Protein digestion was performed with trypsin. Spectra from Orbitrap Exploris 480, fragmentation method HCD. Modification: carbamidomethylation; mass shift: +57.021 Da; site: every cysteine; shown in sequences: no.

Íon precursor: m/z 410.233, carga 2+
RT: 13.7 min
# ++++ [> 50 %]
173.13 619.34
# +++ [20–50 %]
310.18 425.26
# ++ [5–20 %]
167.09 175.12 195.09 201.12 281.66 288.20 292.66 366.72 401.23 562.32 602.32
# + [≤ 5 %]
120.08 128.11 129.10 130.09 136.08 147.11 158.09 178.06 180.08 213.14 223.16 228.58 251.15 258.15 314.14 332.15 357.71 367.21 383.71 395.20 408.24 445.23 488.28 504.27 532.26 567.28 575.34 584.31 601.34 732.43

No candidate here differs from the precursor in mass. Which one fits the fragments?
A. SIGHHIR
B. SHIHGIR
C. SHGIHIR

A, that is, SIGHHIR.

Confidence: almost certain, 99%
What each peak is: 158.09 [y_1-NH3], 167.09 [int(GH-CO)], 173.13 [a_2], 175.12 [y_1], 195.09 [int(GH)], 201.12 [b_2], 223.16 [int(HI-CO)], 251.15 [int(HI)], 258.15 [b_3], 281.66 [y_4++], 288.20 [y_2], 310.18 [y_5++], 332.15 [int(GHH)], 366.72 [y_6++], 367.21 [a_4], 395.20 [b_4], 401.23 [p-H2O++], 408.24 [y_3-NH3], 425.26 [y_3], 445.23 [int(IGHH)], 504.27 [a_5], 532.26 [b_5], 562.32 [y_4], 602.32 [y_5-NH3], 619.34 [y_5], 732.43 [y_6]